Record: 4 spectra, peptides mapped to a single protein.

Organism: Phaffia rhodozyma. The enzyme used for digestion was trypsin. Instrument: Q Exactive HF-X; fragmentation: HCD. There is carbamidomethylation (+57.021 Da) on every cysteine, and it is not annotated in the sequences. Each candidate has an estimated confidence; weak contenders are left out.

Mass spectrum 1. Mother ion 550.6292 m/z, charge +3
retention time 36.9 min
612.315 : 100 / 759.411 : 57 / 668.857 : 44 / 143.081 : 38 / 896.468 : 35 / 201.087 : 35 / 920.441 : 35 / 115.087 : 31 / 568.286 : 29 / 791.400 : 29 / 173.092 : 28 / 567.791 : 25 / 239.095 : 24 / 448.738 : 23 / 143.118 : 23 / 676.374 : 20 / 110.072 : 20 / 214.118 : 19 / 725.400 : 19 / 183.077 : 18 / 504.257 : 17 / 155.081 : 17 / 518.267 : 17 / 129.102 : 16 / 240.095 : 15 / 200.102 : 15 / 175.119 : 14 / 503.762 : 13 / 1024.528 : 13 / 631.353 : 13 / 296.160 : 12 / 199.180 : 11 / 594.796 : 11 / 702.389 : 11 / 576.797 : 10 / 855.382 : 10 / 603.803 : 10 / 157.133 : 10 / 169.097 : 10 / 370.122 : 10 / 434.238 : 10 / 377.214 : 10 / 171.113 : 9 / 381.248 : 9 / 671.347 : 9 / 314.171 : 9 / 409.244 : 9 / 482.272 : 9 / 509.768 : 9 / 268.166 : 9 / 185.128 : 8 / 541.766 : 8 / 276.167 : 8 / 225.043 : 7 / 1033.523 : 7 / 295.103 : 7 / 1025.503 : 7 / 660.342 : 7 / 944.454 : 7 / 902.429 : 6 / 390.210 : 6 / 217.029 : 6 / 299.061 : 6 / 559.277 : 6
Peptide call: EALLAQQHGAIQNTR
Match confidence: 99%
Other contenders: none found
Peak labels: 110.07 is immonium H; 157.13 is internal AL-CO; 173.09 is a2; 175.12 is y1; 183.08 is b2-H2O; 185.13 is internal AL; 200.10 is internal AQ; 201.09 is b2; 276.17 is y2; 296.16 is b3-H2O; 314.17 is b3; 390.21 is y3; 409.24 is b4-H2O; 448.74 is y8 2+; 503.76 is y9-H2O 2+; 504.26 is y9-NH3 2+; 518.27 is y4; 567.79 is y10-H2O 2+; 568.29 is y10-NH3 2+; 576.80 is y10 2+; 603.80 is y11-NH3 2+; 612.32 is y11 2+; 631.35 is y5; 660.34 is y12-NH3 2+; 668.86 is y12 2+; 702.39 is y6; 725.40 is y13 2+; 759.41 is y7; 896.47 is y8; 1024.53 is y9

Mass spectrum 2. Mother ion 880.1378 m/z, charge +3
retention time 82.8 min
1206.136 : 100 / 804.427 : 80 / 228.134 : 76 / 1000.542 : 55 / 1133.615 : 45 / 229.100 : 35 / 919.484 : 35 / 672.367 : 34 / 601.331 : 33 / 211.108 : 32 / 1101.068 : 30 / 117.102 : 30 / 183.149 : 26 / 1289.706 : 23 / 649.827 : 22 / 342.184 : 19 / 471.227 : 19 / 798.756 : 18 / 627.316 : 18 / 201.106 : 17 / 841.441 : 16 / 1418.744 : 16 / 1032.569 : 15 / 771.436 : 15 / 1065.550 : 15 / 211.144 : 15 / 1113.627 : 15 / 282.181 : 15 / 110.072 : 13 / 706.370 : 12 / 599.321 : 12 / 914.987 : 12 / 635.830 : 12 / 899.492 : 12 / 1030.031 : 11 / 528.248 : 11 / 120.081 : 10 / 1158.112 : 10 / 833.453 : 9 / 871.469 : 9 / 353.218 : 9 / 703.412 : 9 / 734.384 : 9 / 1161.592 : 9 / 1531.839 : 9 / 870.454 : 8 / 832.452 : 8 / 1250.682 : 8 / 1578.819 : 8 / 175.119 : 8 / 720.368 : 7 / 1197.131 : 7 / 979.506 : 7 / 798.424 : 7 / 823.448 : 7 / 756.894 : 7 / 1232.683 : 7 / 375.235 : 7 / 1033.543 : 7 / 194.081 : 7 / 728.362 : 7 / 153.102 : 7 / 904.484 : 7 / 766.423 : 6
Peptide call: VQPIAATEHLAEQHITQVAPEVTR
Match confidence: 99%
Other contenders: none found
Peak labels: 110.07 is immonium H; 175.12 is y1; 183.15 is internal PI-CO; 211.11 is b2-NH3; 211.14 is internal PI; 228.13 is b2; 282.18 is internal PIA; 353.22 is internal PIAA; 375.24 is y3; 601.33 is y5; 672.37 is y6; 771.44 is y7; 804.43 is y22 3+; 870.45 is b16 2+; 899.49 is y8; 914.99 is y16 2+; 979.51 is y17 2+; 1000.54 is y9; 1030.03 is y18 2+; 1065.55 is y19 2+; 1101.07 is y20 2+; 1113.63 is y10; 1197.13 is y22-H2O 2+; 1206.14 is y22 2+; 1232.68 is y11-H2O; 1250.68 is y11; 1578.82 is y14

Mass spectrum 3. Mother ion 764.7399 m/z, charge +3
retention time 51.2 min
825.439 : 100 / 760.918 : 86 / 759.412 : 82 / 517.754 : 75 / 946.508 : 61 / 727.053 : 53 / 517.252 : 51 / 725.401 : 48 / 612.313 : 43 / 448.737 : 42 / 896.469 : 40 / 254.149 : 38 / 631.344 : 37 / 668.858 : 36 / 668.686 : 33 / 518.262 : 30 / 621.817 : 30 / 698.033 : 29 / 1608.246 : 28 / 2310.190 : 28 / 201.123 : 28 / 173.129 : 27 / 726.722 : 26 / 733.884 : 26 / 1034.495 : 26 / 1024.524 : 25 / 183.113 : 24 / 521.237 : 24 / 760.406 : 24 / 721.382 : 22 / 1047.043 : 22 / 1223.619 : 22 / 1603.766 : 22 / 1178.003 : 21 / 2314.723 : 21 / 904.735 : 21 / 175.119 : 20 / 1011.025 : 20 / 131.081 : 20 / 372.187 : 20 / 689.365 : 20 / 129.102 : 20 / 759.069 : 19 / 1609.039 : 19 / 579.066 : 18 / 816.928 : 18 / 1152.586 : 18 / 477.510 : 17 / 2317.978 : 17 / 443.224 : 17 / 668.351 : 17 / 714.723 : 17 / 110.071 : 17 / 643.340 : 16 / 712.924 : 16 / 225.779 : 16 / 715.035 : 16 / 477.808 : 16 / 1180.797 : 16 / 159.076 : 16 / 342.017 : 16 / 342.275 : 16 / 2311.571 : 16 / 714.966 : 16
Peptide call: LSAEK(gg)EALLAQQHGAIQNTR
Match confidence: 99%
Other contenders: none found
Peak labels: 110.07 is immonium H; 131.08 is internal SA-CO; 159.08 is internal SA; 173.13 is a2; 175.12 is y1; 183.11 is b2-H2O; 201.12 is b2; 254.15 is b3-H2O; 372.19 is internal EK(gg); 443.22 is internal AEK(gg); 448.74 is y8 2+; 612.31 is y11 2+; 643.34 is b5; 668.86 is y12 2+; 698.03 is y18 3+; 725.40 is y13 2+; 759.07 is prec-NH3 3+; 759.41 is y7; 760.92 is y14 2+; 816.93 is y15-NH3 2+; 825.44 is y15 2+; 896.47 is y8; 946.51 is y16 2+; 1011.03 is y17 2+; 1024.52 is y9; 1152.59 is y10; 1223.62 is y11

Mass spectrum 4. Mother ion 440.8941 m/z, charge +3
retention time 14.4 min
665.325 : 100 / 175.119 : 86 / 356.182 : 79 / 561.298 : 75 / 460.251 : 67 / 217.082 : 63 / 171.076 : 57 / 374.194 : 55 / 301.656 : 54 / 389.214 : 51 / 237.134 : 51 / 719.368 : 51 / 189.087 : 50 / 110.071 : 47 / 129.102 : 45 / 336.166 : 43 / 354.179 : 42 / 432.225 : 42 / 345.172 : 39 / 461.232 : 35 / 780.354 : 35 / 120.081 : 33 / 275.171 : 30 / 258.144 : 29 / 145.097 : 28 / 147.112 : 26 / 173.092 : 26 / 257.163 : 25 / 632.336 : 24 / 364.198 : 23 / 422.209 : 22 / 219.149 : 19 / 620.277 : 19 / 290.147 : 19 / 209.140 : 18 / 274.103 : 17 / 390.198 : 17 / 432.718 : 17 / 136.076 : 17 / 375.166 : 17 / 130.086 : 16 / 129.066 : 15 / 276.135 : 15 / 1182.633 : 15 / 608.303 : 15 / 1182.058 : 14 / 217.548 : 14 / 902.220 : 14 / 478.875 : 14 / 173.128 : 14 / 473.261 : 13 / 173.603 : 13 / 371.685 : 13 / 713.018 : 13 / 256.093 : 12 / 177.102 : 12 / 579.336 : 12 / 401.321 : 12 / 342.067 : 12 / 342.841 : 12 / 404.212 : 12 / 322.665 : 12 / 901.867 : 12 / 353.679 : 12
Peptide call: HVHVESATAVDR
Match confidence: 99%
Other contenders: none found
Peak labels: 110.07 is immonium H; 145.10 is internal AT-CO; 173.09 is internal AT; 175.12 is y1; 209.14 is a2; 237.13 is b2; 290.15 is y2; 301.66 is b5 2+; 336.17 is b6-H2O 2+; 345.17 is b6 2+; 356.18 is b3-H2O; 371.69 is b7-H2O 2+; 374.19 is b3; 389.21 is y3; 422.21 is b8-H2O 2+; 460.25 is y4; 473.26 is b4; 561.30 is y5; 632.34 is y6; 719.37 is y7
Probably mixed in: TDGFADQK/2 at m/z 441.20, with 147.11 is y1; 217.08 is b2; 274.10 is b3; 275.17 is y2; 390.20 is y3; 461.23 is y4; 608.30 is y5; 665.33 is y6; 780.35 is y7

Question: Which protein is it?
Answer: Allergen (A0A0F7SHC9).

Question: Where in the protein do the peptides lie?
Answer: HVHVESATAVDR (35-46), VQPIAATEHLAEQHITQVAPEVTR (57-80), LSAEKEALLAQQHGAIQNTR (86-105), EALLAQQHGAIQNTR (91-105).

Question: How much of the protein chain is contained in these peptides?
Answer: Sequence coverage is 24% (56 of 231 residues).